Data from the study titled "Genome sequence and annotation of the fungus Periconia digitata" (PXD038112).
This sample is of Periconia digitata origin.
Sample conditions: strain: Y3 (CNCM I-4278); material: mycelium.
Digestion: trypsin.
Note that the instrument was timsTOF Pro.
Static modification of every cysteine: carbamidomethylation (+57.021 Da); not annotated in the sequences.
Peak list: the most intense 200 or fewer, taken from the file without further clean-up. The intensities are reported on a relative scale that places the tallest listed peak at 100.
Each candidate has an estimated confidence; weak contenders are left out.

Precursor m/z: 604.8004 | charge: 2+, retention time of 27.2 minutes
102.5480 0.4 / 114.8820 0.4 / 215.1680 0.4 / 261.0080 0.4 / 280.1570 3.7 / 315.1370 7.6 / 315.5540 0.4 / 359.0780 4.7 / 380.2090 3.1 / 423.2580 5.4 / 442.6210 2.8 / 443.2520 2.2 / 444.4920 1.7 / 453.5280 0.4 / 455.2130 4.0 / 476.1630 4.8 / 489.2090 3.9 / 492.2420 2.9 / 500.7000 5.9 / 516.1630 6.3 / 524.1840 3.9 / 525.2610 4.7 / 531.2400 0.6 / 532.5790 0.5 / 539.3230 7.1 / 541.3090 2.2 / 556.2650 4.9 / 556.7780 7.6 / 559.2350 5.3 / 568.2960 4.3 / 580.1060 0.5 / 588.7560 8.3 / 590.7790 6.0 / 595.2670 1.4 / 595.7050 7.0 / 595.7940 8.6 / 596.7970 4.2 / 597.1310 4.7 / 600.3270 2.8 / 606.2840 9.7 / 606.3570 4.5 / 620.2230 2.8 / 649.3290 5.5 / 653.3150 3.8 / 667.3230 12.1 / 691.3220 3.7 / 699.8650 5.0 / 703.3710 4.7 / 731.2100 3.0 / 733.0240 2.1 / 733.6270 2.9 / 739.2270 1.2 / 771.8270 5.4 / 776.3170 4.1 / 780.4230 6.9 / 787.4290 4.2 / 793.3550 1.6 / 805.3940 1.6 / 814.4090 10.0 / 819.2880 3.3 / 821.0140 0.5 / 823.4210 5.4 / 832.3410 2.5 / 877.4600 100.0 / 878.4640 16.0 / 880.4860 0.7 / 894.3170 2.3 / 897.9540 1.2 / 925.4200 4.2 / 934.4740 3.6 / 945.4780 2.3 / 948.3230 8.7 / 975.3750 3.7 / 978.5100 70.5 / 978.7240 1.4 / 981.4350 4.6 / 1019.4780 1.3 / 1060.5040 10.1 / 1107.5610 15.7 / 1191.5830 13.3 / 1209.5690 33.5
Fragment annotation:
423.2580  y3 +LYK
667.3230  y5 +ED
780.4230  y6 +I
877.4600  y7 +P
978.5100  y8 +T
1107.5610  y9 +E
649.3290  y5-H2O
653.3150  b6-H2O
595.7940  parent-H2O^2
455.2130  int. PIED
568.2960  int. PIEDL
878.4640  y7 M+1
Ranked matches:
  TETPIEDLYK (prob. 0.99)
Calculated mass: 1207.5972 Da; Bonds covered: 6 of 9; From protein: Eukaryotic translation initiation factor 2 subunit alpha (PDIGIT_LOCUS4385, A0A9W4XSN6); Location: 119-128; Protein's organism: Periconia digitata; Neutral mass: 1207.586 Da